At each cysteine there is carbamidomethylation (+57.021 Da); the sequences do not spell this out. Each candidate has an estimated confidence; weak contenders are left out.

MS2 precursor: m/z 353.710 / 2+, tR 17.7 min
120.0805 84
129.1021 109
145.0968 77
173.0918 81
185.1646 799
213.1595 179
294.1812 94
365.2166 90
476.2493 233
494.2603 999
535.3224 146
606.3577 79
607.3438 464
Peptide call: VLYLAAG
Est. probability: 0.85
PTMs: none
Calculated monoisotopic mass: 705.4061 Da
Intensity explained: 71%
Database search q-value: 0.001
Measured neutral mass: 705.405 Da
Interpreted peaks:
a2	185.1646
b2	213.1595
y5	494.2603
y6	607.3438

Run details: Sample details: material: biological traces on historical clothing; extract: SDS-PAGE single band, trypsin digest. Proteins were cut into peptides with trypsin. MS used: Orbitrap Astral.